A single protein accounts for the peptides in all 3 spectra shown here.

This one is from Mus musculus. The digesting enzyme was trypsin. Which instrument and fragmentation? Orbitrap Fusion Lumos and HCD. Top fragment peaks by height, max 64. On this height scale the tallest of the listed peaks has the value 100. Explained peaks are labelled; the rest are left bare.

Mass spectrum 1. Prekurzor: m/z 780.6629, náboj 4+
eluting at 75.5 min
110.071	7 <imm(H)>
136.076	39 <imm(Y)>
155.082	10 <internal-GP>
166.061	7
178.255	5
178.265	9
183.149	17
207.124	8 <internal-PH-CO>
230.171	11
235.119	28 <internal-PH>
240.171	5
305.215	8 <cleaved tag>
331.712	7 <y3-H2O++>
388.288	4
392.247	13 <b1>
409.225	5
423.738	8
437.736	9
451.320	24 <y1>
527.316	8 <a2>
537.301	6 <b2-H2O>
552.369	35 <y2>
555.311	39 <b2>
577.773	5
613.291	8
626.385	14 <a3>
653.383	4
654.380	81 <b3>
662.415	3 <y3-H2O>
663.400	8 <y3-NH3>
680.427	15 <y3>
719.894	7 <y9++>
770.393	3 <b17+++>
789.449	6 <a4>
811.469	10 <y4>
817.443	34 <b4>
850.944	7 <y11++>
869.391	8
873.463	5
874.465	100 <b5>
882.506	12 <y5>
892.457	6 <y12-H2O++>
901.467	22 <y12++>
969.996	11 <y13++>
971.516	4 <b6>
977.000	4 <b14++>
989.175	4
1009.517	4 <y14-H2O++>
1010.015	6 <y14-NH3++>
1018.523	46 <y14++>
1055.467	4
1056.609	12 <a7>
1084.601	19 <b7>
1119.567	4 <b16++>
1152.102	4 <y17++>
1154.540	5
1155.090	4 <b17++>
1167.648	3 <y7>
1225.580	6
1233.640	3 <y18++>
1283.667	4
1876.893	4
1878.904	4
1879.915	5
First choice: [TMTpro]-SYVYGPIPHTFDRDWVAMQTK[TMTpro]
Certainty: confident, 99%

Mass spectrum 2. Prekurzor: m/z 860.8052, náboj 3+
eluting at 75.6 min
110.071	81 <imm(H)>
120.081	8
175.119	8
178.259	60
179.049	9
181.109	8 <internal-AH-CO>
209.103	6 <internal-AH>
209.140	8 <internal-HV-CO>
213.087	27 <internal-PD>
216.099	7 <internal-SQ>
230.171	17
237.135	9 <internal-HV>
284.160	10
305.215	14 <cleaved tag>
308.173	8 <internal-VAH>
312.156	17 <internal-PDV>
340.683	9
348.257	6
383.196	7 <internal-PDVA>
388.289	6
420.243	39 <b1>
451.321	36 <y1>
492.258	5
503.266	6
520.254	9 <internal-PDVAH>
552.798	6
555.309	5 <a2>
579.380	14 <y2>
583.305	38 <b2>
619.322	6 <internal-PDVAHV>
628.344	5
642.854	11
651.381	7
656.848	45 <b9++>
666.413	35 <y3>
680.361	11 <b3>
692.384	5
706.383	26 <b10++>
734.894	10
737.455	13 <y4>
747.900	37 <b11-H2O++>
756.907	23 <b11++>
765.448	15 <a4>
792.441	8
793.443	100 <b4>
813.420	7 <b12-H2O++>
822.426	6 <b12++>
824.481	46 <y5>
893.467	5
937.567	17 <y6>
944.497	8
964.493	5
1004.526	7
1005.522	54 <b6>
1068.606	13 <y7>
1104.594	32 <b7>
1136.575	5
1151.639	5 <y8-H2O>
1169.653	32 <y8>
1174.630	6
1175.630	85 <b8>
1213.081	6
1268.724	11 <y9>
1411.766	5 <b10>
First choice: [TMTpro]-DYPLPDVAHVTMLSASQK[TMTpro]
Certainty: confident, 99%

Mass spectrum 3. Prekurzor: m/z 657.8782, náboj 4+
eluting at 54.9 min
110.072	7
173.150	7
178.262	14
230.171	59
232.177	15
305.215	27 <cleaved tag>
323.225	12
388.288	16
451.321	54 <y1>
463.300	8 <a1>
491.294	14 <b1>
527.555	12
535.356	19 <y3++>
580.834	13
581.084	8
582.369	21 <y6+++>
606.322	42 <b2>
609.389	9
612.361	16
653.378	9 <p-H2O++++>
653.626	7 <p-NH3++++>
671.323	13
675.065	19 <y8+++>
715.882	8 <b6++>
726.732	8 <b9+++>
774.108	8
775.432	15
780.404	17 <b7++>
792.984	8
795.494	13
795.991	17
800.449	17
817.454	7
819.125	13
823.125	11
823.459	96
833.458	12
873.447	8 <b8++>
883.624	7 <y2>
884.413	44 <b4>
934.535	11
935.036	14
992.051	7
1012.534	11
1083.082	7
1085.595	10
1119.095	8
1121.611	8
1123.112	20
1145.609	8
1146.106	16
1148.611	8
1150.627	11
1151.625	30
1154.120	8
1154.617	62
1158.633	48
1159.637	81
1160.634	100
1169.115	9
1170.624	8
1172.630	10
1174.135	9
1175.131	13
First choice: [TMTpro]-WDYDK[TMTpro]NEWK[TMTpro]K[TMTpro]
Certainty: confident, 99%

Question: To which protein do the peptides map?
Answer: Cytochrome c oxidase subunit 4 isoform 1, mitochondrial (Cox4i1, P19783).

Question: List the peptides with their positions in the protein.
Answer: DYPLPDVAHVTMLSASQK (43-60), SYVYGPIPHTFDRDWVAMQTK (123-143), WDYDKNEWKK (160-169).

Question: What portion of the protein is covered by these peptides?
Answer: 49 of 169 residues (29%).